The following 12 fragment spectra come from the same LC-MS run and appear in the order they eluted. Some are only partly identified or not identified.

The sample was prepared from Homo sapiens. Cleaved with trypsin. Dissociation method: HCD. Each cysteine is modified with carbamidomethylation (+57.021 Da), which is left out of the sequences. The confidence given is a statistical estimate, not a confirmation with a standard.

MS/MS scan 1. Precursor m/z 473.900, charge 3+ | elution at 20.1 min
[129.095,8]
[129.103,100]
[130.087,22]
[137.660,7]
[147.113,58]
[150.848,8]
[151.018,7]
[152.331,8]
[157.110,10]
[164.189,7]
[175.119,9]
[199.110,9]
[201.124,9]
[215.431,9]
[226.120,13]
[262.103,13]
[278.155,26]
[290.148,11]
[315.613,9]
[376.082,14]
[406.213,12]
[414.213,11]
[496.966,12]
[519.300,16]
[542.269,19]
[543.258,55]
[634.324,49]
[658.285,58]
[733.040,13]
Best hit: RQ[Deamidated]QEDKDIQMK
Estimated confidence: 45%
Other candidates: RQQ[Deamidated]EDKDIQMK (40%)
Same sequence; the site is what is uncertain.
Source protein: Disabled homolog 2-interacting protein (DAB2IP, Q5VWQ8)
Position in protein: 1090-1100
Annotation for the first candidate: y(1)-18 129.10; y(1)-17 130.09; y(1) 147.11; y(2) 278.16; y(3) 406.21; b(3) 414.21; y(4) 519.30; b(4) 543.26; y(5) 634.32; b(5) 658.29

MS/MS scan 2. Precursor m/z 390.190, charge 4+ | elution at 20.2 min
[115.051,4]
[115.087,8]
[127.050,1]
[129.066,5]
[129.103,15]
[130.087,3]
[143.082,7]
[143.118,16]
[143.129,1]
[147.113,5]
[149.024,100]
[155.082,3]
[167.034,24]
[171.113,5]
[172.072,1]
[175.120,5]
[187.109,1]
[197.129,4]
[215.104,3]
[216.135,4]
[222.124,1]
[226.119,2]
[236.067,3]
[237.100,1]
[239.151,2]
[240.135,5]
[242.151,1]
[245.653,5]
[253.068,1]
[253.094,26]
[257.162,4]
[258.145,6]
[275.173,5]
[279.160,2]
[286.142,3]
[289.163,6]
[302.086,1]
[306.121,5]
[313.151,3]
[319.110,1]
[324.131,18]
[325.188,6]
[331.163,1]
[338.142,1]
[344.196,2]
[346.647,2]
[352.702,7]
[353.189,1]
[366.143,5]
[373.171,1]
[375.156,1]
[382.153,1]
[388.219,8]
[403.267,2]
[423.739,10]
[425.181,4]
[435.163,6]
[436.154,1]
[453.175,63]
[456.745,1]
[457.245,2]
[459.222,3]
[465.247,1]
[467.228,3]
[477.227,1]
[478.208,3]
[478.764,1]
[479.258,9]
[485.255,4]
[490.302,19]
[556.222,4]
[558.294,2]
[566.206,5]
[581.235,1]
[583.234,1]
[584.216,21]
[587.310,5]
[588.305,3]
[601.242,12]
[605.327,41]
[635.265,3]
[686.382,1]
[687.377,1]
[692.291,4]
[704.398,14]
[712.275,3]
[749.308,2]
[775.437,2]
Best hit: DHAEMQAAVDSKQK
Estimated confidence: 99%
Share of listed intensity explained: 62%
Cleavages seen: 12 of 13
Source protein: Disabled homolog 2-interacting protein (DAB2IP, Q5VWQ8)
Position in protein: 1116-1129
Annotation: internal AA-28 115.09; b(2)^2 127.05; y(1)-18 129.10; y(1)-17 130.09; internal AA 143.08; internal AV-28 143.12; y(1) 147.11; internal AV 171.11; internal VD-28 187.11; internal VD 215.10; internal SK 216.14; internal AAV 242.15; y(4)^2 245.65; b(2) 253.09; y(2)-18 257.16; y(2)-17 258.15; y(2) 275.17; internal AVD 286.14; b(3)-18 306.12; internal DSK-18 313.15; b(3) 324.13; internal DSK 331.16; internal SKQ 344.20; y(6)^2 352.70; internal AVDS 373.17; y(7)^2 388.22; y(3) 403.27; y(8)^2 423.74; a(4) 425.18; b(4)-18 435.16; b(4) 453.18; internal DSKQ 459.22; y(9)-18^2 478.76; y(9)-17^2 479.26; y(4) 490.30; a(5) 556.22; b(5)-18 566.21; b(5) 584.22; y(5)-17 588.31; y(5) 605.33; y(6)-18 686.38; y(6)-17 687.38; y(6) 704.40; b(6) 712.28; y(7) 775.44

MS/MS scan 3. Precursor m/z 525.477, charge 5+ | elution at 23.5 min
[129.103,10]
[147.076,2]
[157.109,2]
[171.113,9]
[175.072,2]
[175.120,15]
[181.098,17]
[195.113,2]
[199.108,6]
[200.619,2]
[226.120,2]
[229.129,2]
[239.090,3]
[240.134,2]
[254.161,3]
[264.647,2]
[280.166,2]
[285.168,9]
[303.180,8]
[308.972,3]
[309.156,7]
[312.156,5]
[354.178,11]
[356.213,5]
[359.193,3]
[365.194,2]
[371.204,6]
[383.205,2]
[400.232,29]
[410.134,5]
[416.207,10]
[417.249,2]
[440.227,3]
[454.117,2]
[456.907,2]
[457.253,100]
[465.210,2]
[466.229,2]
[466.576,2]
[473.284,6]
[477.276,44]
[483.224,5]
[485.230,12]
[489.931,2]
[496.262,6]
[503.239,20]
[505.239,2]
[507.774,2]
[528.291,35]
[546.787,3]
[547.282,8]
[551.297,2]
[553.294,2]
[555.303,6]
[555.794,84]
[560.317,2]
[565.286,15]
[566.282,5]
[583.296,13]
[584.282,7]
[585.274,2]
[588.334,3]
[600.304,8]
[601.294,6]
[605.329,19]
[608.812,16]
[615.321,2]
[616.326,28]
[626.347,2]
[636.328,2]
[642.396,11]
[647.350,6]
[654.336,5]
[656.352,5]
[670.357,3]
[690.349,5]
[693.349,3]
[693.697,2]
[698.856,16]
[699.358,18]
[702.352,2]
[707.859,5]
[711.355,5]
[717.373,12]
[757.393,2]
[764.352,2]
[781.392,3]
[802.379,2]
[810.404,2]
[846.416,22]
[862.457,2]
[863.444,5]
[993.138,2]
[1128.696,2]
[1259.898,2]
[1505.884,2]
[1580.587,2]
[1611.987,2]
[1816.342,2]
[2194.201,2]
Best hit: RQMSLTEKGGQPTVPRQNSAGPQR
Estimated confidence: 99%
Share of listed intensity explained: 72%
Cleavages seen: 15 of 23
Source protein: Disabled homolog 2-interacting protein (DAB2IP, Q5VWQ8)
Position in protein: 892-915
Annotation: y(1)-18 157.11; internal PT-28 171.11; y(1) 175.12; internal PT-18 181.10; internal PT 199.11; y(3)^2 200.62; internal QP 226.12; y(4)^2 229.13; internal PR 254.16; y(5)^2 264.65; b(2) 285.17; y(2) 303.18; internal AGPQ 354.18; b(6)^2 359.19; internal KGGQ 371.20; y(3)-17 383.21; y(3) 400.23; b(3) 416.21; y(4)-17 440.23; y(4) 457.25; b(4)-18 485.23; internal PRQN 496.26; b(4) 503.24; y(5) 528.29; y(10)-18^2 546.79; y(10)-17^2 547.28; y(10)^2 555.79; internal PRQNS 583.30; a(5) 588.33; b(11)-17^2 600.30; y(11)^2 605.33; b(11)^2 608.81; y(6) 615.32; b(5) 616.33; y(18)^3 636.33; internal PRQNSA 654.34; b(18)^3 670.36; b(13)-18^2 698.86; b(19)^3 699.36; b(13)^2 707.86; y(7)-18 711.36; b(6) 717.37; b(14)^2 757.39; b(7) 846.42

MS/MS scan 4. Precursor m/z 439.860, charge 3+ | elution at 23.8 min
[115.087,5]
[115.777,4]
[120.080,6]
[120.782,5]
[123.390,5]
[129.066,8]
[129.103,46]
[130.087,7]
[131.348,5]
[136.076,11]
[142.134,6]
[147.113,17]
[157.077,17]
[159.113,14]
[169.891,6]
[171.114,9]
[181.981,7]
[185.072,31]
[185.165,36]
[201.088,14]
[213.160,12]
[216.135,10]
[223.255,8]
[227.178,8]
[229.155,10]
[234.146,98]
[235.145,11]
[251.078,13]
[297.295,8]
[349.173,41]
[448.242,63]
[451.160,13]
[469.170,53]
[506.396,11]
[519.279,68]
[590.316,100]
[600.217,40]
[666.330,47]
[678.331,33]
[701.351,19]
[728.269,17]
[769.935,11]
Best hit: DHAEM[Oxidation]QAAVDSK
Estimated confidence: 75%
Other candidates: DH[Oxidation]AEMQAAVDSK (15%)
Same sequence; the site is what is uncertain.
Source protein: Disabled homolog 2-interacting protein (DAB2IP, Q5VWQ8)
Position in protein: 1116-1127
Annotation for the first candidate: y(1)-18 129.10; y(1)-17 130.09; y(1) 147.11; internal AV 171.11; internal AE 201.09; y(2)-18 216.14; y(2) 234.15; y(3) 349.17; y(4) 448.24; y(5) 519.28; y(6) 590.32; y(7)-17 701.35; b(6) 728.27

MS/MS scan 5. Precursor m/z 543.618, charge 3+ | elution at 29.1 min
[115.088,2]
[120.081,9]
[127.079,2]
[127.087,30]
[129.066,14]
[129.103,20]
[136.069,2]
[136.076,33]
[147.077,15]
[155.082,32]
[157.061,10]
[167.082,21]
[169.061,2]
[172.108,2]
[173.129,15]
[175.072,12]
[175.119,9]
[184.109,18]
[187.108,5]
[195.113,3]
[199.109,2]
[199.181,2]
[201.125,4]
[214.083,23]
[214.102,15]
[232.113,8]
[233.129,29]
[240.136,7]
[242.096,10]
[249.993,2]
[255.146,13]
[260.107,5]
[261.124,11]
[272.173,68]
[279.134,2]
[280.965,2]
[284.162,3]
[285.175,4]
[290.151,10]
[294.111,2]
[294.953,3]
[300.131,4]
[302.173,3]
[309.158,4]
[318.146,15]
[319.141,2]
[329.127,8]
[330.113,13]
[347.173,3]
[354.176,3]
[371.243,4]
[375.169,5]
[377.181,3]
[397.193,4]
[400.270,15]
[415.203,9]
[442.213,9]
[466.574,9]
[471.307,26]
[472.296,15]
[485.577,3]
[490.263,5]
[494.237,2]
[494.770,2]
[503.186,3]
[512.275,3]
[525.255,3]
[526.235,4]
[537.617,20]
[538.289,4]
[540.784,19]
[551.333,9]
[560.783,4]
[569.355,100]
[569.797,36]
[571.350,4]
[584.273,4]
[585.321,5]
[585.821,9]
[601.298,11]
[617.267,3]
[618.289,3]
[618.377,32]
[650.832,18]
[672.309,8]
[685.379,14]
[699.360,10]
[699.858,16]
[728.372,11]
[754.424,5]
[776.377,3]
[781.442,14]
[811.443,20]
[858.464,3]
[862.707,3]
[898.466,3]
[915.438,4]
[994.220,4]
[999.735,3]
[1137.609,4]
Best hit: QMSLTEKGGQPTVPR
Estimated confidence: 99%
Share of listed intensity explained: 24%
Cleavages seen: 9 of 14
Source protein: Disabled homolog 2-interacting protein (DAB2IP, Q5VWQ8)
Position in protein: 893-907
Annotation: y(1) 175.12; a(2) 232.11; b(2)-18 242.10; y(2)-17 255.15; b(2) 260.11; y(2) 272.17; internal SLT-18 284.16; y(5)^2 285.18; internal SLT 302.17; a(3) 319.14; b(3)-18 329.13; b(3)-17 330.11; y(3) 371.24; b(4)-18 442.21; y(4) 472.30; precursor-18^3 537.62; y(5)-18 551.33; y(11)^2 585.32; b(6)-18 672.31; y(13)^2 685.38; y(7) 754.42; y(8) 811.44; b(9)-17 915.44

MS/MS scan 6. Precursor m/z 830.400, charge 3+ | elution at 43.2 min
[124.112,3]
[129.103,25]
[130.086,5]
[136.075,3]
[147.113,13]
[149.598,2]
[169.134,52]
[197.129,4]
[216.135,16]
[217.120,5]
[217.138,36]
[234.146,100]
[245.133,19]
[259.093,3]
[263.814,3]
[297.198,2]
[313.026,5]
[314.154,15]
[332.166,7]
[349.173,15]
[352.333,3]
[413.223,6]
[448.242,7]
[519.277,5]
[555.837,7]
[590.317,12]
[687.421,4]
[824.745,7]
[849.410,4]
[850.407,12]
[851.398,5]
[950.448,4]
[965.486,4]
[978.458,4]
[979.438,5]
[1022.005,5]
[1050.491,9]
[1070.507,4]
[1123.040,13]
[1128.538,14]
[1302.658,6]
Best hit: LMSVEEELKKDHAEMQ[Deamidated]AAVDSK
Estimated confidence: 99%
Share of listed intensity explained: 75%
Cleavages seen: 12 of 21
Source protein: Disabled homolog 2-interacting protein (DAB2IP, Q5VWQ8)
Position in protein: 1106-1127
Annotation: y(1)-18 129.10; y(1)-17 130.09; y(1) 147.11; y(2)-18 216.14; y(2)-17 217.12; a(2) 217.14; y(2) 234.15; b(2) 245.13; internal EE 259.09; b(3)-18 314.15; b(3) 332.17; y(3) 349.17; b(4)-18 413.22; y(4) 448.24; y(5) 519.28; y(6) 590.32; y(8) 850.41; b(16)^2 950.45; y(9) 979.44; y(10) 1050.49; y(19)-18^2 1070.51; y(20)^2 1123.04; b(20)^2 1128.54; b(11) 1302.66

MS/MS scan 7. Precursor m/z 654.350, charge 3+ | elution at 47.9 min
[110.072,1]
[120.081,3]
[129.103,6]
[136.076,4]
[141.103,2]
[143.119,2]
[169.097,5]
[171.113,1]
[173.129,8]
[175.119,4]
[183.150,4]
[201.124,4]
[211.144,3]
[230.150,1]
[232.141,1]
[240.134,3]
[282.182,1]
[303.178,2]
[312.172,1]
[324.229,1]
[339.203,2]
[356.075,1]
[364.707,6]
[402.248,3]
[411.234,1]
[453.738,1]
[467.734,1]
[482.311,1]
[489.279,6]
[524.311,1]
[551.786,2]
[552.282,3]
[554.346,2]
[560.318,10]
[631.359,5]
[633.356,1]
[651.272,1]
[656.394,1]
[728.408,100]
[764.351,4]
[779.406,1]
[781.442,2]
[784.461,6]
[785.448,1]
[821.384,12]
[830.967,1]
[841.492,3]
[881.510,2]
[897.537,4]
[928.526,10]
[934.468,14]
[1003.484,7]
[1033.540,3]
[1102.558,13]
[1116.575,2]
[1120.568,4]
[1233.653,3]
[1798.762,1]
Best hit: ERN[Deamidated]SYLGLVSLPAASVAGR
Estimated confidence: 90%
Share of listed intensity explained: 81%
Cleavages seen: 14 of 18
Source protein: Disabled homolog 2-interacting protein (DAB2IP, Q5VWQ8)
Position in protein: 286-304
Annotation: imm Y 136.08; internal PA-28 141.10; internal LG-28 143.12; internal PA 169.10; internal LG 171.11; internal SL-28 173.13; y(1) 175.12; internal LP-28 183.15; internal SL 201.12; internal LP 211.14; y(2) 232.14; internal PAA 240.13; internal LPA 282.18; y(3) 303.18; y(8)^2 364.71; y(4) 402.25; b(8)^2 467.73; y(5) 489.28; b(10)-18^2 551.79; y(6) 560.32; y(7) 631.36; b(5) 651.27; y(8) 728.41; b(6) 764.35; b(7) 821.38; y(9) 841.49; y(10) 928.53; b(8) 934.47; b(9) 1033.54; b(10)-18 1102.56; b(10) 1120.57; b(11) 1233.65

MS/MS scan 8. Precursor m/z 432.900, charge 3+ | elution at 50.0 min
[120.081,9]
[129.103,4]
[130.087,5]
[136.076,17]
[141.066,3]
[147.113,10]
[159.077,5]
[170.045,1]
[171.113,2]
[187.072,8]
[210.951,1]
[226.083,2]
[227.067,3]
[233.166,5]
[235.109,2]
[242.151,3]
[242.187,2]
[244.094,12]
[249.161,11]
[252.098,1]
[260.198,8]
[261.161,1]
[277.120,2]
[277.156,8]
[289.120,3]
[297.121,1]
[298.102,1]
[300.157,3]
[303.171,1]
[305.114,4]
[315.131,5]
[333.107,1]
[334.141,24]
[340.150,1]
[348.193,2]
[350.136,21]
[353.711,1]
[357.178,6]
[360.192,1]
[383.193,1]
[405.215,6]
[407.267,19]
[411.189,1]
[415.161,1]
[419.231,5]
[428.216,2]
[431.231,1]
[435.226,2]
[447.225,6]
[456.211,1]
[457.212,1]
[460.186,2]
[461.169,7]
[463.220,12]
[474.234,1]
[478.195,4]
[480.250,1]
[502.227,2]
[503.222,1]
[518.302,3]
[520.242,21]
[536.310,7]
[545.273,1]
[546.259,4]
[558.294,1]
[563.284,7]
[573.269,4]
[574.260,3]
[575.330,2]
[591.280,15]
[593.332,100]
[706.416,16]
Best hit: YLQDALGEFIK
Estimated confidence: 99%
Share of listed intensity explained: 78%
Cleavages seen: 9 of 10
Source protein: Disabled homolog 2-interacting protein (DAB2IP, Q5VWQ8)
Position in protein: 433-443
Annotation: imm F 120.08; y(1)-18 129.10; y(1)-17 130.09; imm Y 136.08; y(1) 147.11; internal DA-28 159.08; internal LG 171.11; internal DA 187.07; internal FI-28 233.17; internal LQ 242.15; y(2)-18 242.19; internal QD 244.09; a(2) 249.16; y(2) 260.20; internal FI 261.16; internal EF 277.12; b(2) 277.16; internal DAL 300.16; internal QDA 315.13; internal GEF 334.14; y(6)^2 353.71; internal LQD 357.18; b(3) 405.22; y(3) 407.27; internal LQDA 428.22; internal LGEF 447.23; b(4)-18 502.23; y(4)-18 518.30; b(4) 520.24; y(4) 536.31; a(5) 563.28; b(5)-18 573.27; b(5) 591.28; y(5) 593.33; y(6) 706.42

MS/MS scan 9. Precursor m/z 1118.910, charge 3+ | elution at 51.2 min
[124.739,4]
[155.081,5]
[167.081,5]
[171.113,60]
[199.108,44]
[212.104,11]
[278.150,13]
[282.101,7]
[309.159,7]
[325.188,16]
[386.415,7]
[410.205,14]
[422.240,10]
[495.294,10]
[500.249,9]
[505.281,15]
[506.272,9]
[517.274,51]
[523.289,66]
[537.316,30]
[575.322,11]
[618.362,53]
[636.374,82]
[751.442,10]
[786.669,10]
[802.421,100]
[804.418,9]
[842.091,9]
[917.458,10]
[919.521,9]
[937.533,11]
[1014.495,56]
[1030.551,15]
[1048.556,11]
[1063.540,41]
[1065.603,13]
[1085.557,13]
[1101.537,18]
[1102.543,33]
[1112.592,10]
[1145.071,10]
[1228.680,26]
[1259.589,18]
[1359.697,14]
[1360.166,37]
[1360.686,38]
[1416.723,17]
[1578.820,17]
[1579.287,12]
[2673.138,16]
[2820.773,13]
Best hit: TPPNLLSTLQ[Deamidated]YPRPSSGTLASASPDWVGPSTR
Estimated confidence: 80%
Other candidates: TPPNLLSTLQYPRPSSGTLASASPDWVGPSTR via the M+1 peak (10%)
The 1 Da shift has two readings: isotope or deamidation.
Source protein: Disabled homolog 2-interacting protein (DAB2IP, Q5VWQ8)
Position in protein: 935-966
Annotation for the first candidate: internal GP 155.08; a(2) 171.11; b(2) 199.11; internal PN 212.10; b(3)-18 278.15; internal PPN 309.16; internal PNL 325.19; b(4) 410.21; internal PPNL 422.24; a(5) 495.29; y(5)-17 500.25; b(5)-18 505.28; y(5) 517.27; b(5) 523.29; b(6)-18 618.36; b(6) 636.37; y(7) 802.42; y(8) 917.46; b(9)-18 919.52; b(9) 937.53; y(9) 1014.50; b(20)^2 1048.56; y(21)^2 1063.54; y(10) 1101.54; y(22)^2 1145.07; y(12) 1259.59; y(26)^2 1360.17; y(27)^2 1416.72; y(30)^2 1578.82

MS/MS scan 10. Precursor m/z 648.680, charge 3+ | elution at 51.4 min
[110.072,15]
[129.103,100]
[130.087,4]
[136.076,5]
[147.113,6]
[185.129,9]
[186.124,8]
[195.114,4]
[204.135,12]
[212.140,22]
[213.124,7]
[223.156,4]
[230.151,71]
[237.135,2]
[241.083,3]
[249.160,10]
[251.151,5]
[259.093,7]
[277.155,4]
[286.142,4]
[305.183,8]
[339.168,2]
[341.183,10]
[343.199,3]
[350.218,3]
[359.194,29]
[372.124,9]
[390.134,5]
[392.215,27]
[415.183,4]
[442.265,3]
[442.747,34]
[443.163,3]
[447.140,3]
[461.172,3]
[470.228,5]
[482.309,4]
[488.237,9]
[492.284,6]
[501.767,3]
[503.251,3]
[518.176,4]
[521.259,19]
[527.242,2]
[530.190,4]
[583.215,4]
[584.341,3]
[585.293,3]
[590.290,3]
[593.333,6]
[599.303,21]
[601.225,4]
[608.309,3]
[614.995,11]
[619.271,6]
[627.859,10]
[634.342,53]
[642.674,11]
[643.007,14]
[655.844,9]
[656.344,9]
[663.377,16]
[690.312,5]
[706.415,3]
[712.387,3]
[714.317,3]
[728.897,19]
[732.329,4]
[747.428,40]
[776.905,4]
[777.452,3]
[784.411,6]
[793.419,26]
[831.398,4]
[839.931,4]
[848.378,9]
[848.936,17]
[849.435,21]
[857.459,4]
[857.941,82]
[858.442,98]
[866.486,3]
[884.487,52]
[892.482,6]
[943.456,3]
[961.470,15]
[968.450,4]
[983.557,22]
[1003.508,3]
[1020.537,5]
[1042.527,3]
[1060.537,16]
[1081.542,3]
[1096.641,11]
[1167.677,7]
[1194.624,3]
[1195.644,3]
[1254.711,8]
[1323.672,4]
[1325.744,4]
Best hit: TKEEMASALVHILQ[Deamidated]STGK
Estimated confidence: 99%
Share of listed intensity explained: 89%
Cleavages seen: 17 of 17
Source protein: Disabled homolog 2-interacting protein (DAB2IP, Q5VWQ8)
Position in protein: 371-388
Annotation: imm H 110.07; y(1)-18 129.10; y(1)-17 130.09; y(1) 147.11; internal AL 185.13; y(2)-18 186.12; y(2) 204.14; b(2)-18 212.14; b(2)-17 213.12; internal HI-28 223.16; b(2) 230.15; internal VH 237.14; internal EE-18 241.08; internal HI 251.15; internal EE 259.09; y(3) 305.18; b(3)-18 341.18; internal ASAL 343.20; internal LVH 350.22; b(3) 359.19; internal EEM-18 372.12; internal EEM 390.13; y(4) 392.22; y(8)^2 442.75; internal EEMA 461.17; b(4)-18 470.23; b(4) 488.24; y(9)^2 492.28; y(5)-18 503.25; y(5) 521.26; y(11)^2 584.34; b(11)^2 599.30; y(17)^3 615.00; b(5) 619.27; y(12)^2 627.86; y(6) 634.34; precursor-18^3 642.67; precursor-17^3 643.01; b(12)^2 655.84; b(12)^2 iso1 656.34; y(13)^2 663.38; b(6) 690.31; b(13)^2 712.39; y(14)^2 728.90; y(7) 747.43; b(14)^2 776.91; y(15)-18^2 784.41; y(15)^2 793.42; b(8) 848.38; y(16)-18^2 848.94; y(16)-17^2 849.44; y(16)^2 857.94; y(16)^2 iso1 858.44; y(8) 884.49; b(9)-18 943.46; b(9) 961.47; y(9) 983.56; b(10)-18 1042.53; b(10) 1060.54; y(10) 1096.64; y(11) 1167.68; y(12) 1254.71; y(13) 1325.74

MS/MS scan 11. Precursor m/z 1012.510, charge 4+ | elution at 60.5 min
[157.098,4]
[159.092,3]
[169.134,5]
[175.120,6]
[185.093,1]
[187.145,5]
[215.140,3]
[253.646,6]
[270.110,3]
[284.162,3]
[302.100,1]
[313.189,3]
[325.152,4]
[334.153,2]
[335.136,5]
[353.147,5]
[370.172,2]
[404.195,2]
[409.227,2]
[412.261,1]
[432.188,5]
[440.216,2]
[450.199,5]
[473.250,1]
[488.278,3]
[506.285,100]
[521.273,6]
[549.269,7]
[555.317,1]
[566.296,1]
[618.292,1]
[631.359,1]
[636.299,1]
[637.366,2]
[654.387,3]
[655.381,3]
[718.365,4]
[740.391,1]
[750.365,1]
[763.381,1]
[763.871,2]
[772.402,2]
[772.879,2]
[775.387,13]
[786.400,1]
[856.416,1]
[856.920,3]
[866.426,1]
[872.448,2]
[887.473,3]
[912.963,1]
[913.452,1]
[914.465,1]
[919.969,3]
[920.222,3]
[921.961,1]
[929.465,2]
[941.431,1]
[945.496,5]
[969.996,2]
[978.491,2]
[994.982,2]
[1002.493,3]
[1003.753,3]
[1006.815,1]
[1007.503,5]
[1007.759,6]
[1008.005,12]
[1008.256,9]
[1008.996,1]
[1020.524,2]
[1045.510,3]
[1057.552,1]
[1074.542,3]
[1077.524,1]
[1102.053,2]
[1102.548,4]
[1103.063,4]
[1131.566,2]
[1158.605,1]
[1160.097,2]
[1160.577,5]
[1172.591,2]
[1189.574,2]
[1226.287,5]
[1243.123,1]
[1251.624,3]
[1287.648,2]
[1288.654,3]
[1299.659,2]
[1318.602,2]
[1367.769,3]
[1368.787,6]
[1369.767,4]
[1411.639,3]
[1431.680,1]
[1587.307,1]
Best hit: [Gln->pyro-Glu]-QGPSPVSPNALDRTAAWLLTMNAQLLEDEGLGPDPPHR
Estimated confidence: 99%
Share of listed intensity explained: 69%
Cleavages seen: 22 of 37
Source protein: Disabled homolog 2-interacting protein (DAB2IP, Q5VWQ8)
Position in protein: 989-1026
Annotation: internal PS-28 157.10; imm W 159.09; y(1) 175.12; internal PS 185.09; internal LT-28 187.15; internal LT 215.14; y(4)^2 253.65; internal GPD 270.11; internal SPV 284.16; internal DEG 302.10; internal AQL 313.19; a(4) 325.15; b(4)-18 335.14; b(4) 353.15; internal SPNA 370.17; y(3) 409.23; b(5)-18 432.19; b(5) 450.20; y(9)^2 473.25; y(4)-18 488.28; y(4) 506.29; a(6) 521.27; b(6) 549.27; internal PVSPNA 566.30; b(7)-18 618.29; b(7) 636.30; y(6) 718.37; y(14)-18^2 763.87; y(14)^2 772.88; y(7) 775.39; b(17)^2 866.43; y(16)^2 872.45; b(18)-17^2 914.47; y(17)^2 929.47; y(9) 945.50; y(18)^2 994.98; precursor-18^4 1008.01; precursor-17^4 1008.26; y(19)^2 1045.51; y(10) 1074.54; y(20)^2 1102.05; y(20)^2 iso1 1102.55; y(21)^2 1158.61; y(11) 1189.57; b(24)-18^2 1243.12; y(22)^2 1251.62; b(25)-18^2 1299.66; y(12) 1318.60; y(13) 1431.68

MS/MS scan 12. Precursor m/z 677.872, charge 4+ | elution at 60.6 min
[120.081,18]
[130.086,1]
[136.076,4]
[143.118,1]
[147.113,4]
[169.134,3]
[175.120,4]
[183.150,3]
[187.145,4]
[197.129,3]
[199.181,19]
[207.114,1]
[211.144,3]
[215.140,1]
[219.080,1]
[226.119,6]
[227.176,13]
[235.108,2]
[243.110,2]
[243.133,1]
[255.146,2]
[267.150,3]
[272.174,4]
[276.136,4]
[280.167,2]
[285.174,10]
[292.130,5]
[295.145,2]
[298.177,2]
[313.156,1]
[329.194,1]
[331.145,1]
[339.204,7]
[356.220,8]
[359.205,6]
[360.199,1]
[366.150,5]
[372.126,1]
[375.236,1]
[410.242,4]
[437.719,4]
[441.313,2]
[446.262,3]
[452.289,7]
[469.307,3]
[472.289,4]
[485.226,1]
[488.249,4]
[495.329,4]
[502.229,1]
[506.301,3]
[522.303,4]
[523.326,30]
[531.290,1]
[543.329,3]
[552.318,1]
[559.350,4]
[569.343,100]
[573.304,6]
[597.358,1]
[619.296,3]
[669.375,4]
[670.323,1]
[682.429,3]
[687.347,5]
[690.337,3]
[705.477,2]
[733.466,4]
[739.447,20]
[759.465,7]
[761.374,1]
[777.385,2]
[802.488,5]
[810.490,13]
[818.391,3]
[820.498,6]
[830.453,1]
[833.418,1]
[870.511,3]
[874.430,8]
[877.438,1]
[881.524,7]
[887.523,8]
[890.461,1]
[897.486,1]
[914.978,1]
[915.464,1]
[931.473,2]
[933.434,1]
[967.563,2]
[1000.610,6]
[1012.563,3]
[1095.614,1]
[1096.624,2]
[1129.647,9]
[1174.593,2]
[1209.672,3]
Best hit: PQLLAPLSFQNPVYQMAAGLPLSPR
Estimated confidence: 99%
Share of listed intensity explained: 72%
Cleavages seen: 19 of 24
Source protein: Disabled homolog 2-interacting protein (DAB2IP, Q5VWQ8)
Position in protein: 820-844
Annotation: imm F 120.08; imm Y 136.08; internal PV-28 169.13; y(1) 175.12; internal PL-28 183.15; internal PV 197.13; internal LL-28 199.18; internal SF-28 207.11; internal PL 211.14; b(2) 226.12; internal LL 227.18; internal SF 235.11; internal QN 243.11; y(2)-17 255.15; y(2) 272.17; internal FQ 276.14; internal PLS-18 280.17; y(5)^2 285.17; internal YQ 292.13; internal PLS 298.18; internal QMA 331.15; b(3) 339.20; y(3) 359.21; b(4) 452.29; y(4) 472.29; internal PVYQ 488.25; a(5) 495.33; b(5)-17 506.30; b(5) 523.33; y(5)-17 552.32; y(5) 569.34; internal PLSFQ 573.30; internal PVYQM 619.30; y(6) 682.43; internal PLSFQN 687.35; b(7) 733.47; y(7) 739.45; b(8)-18 802.49; y(8) 810.49; b(8) 820.50; y(9) 881.52; b(9) 967.56; y(10) 1012.56; b(10) 1095.61; b(11) 1209.67